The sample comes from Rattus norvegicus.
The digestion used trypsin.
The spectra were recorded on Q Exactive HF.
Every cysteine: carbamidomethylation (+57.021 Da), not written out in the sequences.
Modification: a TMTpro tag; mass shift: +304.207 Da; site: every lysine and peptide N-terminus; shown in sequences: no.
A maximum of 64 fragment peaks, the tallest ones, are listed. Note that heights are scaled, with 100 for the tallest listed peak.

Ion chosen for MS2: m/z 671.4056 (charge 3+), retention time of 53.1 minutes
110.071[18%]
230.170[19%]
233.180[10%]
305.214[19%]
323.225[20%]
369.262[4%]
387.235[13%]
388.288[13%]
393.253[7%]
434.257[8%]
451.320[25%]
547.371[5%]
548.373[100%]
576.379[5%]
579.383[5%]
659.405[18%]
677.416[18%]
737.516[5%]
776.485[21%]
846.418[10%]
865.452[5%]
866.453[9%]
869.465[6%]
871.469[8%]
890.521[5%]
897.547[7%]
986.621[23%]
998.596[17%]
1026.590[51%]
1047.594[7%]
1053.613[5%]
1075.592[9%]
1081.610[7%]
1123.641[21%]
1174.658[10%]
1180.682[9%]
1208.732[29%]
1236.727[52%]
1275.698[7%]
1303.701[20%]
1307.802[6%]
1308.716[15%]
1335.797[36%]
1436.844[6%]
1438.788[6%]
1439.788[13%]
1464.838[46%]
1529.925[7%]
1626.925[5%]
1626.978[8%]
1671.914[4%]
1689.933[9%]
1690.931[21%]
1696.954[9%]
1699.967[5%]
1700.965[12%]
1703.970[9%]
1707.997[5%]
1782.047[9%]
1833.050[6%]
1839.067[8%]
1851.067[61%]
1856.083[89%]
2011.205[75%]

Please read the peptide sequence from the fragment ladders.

The precursor sits at m/z 671.4056 with charge 3+, so the neutral mass is 2011.195 Da.

Beginning at water plus a proton (19.018), read the y ions from the C-terminus:
y1 451.320: +432.302 = K(+304.21)
y2 548.373: +97.053 = P
y3 677.416: +129.043 = E
y4 776.485: +99.069 = V
y6 986.621: +210.136 = a gap consistent with L/I + P
y8 1275.698: +289.077 = a gap consistent with C(+57.02) + E
Going from the last y ion to the whole peptide (MH+): 736.50 = K(+304.21) with the terminal +304.21

In the b series, reading runs from the N-terminus and begins at a proton (1.007):
b1 737.516: +736.509 = K(+304.21) with the terminal +304.21
b2 897.547: +160.031 = C(+57.02)
b3 1026.590: +129.043 = E
b4 1123.641: +97.051 = P
b5 1236.727: +113.086 = L/I
b6 1335.797: +99.070 = V
b7 1464.838: +129.041 = E
Difference between MH+ less water and the last b ion: 529.35 = a gap consistent with K(+304.21) + P

The peptide that matches is KCEPIVEPK, with a calculated mass of 2011.196 Da. These steps cannot tell L from I.

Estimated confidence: secure, 99%
Fragment annotation: y1 (451.320), y2 (548.373), y3 (677.416), y4 (776.485), y6 (986.621), y8 (1275.698), b1 (737.516), b1^2 (369.262), b2 (897.547), b3 (1026.590), b4 (1123.641), b5 (1236.727), b6 (1335.797), b7 (1464.838), y3-H2O (659.405), a3 (998.596), a5 (1208.732), a6 (1307.802), a7 (1436.844), tag ion (305.214)